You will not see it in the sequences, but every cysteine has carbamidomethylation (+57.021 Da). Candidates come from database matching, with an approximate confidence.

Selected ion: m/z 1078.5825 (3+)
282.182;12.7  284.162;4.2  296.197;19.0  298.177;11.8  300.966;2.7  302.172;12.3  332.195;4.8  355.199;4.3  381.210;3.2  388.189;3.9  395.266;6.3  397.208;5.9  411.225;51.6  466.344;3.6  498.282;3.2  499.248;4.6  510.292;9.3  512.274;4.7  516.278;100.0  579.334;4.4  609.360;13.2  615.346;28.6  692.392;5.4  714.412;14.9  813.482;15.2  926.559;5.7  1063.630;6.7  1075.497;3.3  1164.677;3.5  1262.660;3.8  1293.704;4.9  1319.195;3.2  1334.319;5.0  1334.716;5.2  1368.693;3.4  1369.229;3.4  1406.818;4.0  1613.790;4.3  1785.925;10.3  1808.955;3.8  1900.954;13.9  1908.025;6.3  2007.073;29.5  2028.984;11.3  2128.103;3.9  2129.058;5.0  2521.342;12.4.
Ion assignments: 332.195 -> y3+ | 516.278 -> y5+ | 615.346 -> y6+ | 714.412 -> y7+ | 813.482 -> y8+ | 926.559 -> y9+ | 1063.630 -> y10+ | 1164.677 -> y11+ | 1293.704 -> y12+ | 1406.818 -> y13+ | 1785.925 -> y16+ | 1900.954 -> y17+ | 2028.984 -> y18+ | 2128.103 -> y19+ | 1319.195 -> y24++ | 302.172 -> b3+ | 499.248 -> y5-NH3+ | 284.162 -> b3-H2O+ | 381.210 -> b4-H2O+ | 282.182 -> internal-PAL | 296.197 -> internal-PVV | 298.177 -> internal-TPV | 395.266 -> internal-PALL | 397.208 -> internal-DPAL | 411.225 -> internal-PVVD
Putative IDs:
- SLTPVVDPALLVQDSEYLETHLVVVPSNAK	0.99
Mods: none
Formula: C146H237N35O47
Precursor error: +0.8 ppm
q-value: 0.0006
Precursor neutral mass: 3232.726 Da
Order not shown by the fragments: S1-T3, P4-V6, D7-L11, S15-Y17, P26-S27, N28-K30

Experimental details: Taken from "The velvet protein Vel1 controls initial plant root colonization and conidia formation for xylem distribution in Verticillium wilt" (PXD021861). Sample species: Verticillium dahliae JR2. Conditions of this sample: strain: JR2; material: mycelium; medium: potato dextrose medium; time: 72 h growth; extract: GFP-Trap affinity pull-down. The protease here was trypsin. Source instrument: Q Exactive HF. Fragments with a clear isotope pattern were recalculated as singly charged ions.